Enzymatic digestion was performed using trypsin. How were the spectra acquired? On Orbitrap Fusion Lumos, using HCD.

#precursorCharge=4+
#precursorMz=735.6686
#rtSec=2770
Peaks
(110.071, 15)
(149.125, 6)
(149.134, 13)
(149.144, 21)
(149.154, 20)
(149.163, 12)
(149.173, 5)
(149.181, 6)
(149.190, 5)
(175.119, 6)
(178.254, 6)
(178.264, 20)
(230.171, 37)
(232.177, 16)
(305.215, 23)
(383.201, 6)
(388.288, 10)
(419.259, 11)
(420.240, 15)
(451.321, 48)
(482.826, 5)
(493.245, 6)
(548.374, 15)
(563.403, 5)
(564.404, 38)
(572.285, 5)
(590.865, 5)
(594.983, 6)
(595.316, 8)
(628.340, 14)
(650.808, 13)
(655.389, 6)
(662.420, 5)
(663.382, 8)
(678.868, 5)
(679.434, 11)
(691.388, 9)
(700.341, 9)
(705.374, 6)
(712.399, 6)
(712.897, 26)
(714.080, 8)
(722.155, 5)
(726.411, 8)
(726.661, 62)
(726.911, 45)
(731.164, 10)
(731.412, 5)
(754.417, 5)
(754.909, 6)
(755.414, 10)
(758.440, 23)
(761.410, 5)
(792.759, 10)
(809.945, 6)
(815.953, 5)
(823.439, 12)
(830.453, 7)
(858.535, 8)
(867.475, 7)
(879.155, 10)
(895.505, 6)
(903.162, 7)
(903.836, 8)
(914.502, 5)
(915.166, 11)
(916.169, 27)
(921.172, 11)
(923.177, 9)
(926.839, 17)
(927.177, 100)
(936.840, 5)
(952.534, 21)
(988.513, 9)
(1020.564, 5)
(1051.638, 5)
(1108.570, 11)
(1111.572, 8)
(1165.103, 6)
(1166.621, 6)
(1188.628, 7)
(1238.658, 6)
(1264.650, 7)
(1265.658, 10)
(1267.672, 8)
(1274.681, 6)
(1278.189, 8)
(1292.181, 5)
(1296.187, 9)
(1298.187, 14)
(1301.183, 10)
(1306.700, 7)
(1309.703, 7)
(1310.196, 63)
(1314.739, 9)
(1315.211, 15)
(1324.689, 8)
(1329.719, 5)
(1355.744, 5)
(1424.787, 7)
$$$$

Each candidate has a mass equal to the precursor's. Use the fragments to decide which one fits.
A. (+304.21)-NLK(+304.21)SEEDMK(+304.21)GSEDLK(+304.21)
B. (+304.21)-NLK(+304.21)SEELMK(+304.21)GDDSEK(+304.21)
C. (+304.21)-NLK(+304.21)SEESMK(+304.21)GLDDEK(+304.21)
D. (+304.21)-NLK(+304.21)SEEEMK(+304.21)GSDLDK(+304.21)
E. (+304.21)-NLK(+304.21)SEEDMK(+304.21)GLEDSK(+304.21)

Option: A; peptide: (+304.21)-NLK(+304.21)SEEDMK(+304.21)GSEDLK(+304.21). Matching b and y ions: 19 for A, 9 for B, 8 for C, 10 for D and 14 for E.

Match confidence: very high, 99%
Peak identities: 451.32 y1 +K(+304.21) | 564.40 y2 +L | 679.43 y3 +D | 895.51 y5 +SE | 952.53 y6 +G | 758.44 y8++ +MK(+304.21) | 815.95 y9++ +D | 988.51 y12++ +SEE | 419.26 b1 +(+304.21)-N | 482.83 b3++ +LK(+304.21) | 590.87 b5++ +SE | 655.39 b6++ +E | 1424.79 b7 +D | 712.90 b7++ | 663.38 b9+++ +MK(+304.21) | 754.42 b12+++ +GSE | 1188.63 b13++ +D | 792.76 b13+++ | 830.45 b14+++ +L | 731.16 prec-H2O++++ | 731.41 prec-NH3++++ | 305.22 intact tag